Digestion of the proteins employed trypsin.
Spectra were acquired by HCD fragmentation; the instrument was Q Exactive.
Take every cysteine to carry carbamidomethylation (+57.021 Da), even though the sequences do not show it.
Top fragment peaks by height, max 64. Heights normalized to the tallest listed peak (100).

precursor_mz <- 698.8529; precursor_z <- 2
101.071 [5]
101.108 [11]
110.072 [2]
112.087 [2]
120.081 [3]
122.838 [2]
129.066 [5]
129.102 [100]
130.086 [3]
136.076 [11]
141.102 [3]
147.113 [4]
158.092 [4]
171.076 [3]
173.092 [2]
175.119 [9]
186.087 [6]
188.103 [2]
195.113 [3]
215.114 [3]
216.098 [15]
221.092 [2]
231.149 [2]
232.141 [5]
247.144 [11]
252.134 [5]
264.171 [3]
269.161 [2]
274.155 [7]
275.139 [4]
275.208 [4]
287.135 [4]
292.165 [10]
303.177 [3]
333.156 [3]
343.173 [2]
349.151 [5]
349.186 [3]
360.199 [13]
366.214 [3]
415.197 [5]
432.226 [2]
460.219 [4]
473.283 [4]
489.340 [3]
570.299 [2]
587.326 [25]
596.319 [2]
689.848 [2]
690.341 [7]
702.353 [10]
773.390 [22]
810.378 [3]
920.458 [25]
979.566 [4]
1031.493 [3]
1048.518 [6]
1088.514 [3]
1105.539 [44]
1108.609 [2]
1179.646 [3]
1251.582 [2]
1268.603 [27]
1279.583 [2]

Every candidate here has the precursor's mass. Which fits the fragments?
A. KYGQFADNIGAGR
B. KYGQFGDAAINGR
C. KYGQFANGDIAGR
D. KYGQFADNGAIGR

A

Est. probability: 0.99
Ions assigned: 175.119 y_1, 232.141 y_2, 303.177 y_3, 360.199 y_4, 473.283 y_5, 587.326 y_6, 702.353 y_7, 773.390 y_8, 920.458 y_9, 1048.518 y_10, 1105.539 y_11, 1268.603 y_12, 292.165 b_2, 349.186 b_3, 810.378 b_7, 158.092 y_1-NH3, 215.114 y_2-NH3, 343.173 y_4-NH3, 570.299 y_6-NH3, 1031.493 y_10-NH3, 1088.514 y_11-NH3, 1251.582 y_12-NH3, 274.155 b_2-H2O, 275.139 b_2-NH3, 460.219 b_4-NH3, 101.108 a_1, 264.171 a_2, 689.848 parent-H2O²⁺, 690.341 parent-NH3²⁺, 129.066 internal GA, 186.087 internal GQ, 221.092 internal YG, 333.156 internal GQF, 349.151 internal YGQ, 101.071 Q immonium, 112.087 R-NH3 immonium, 120.081 F immonium, 136.076 Y immonium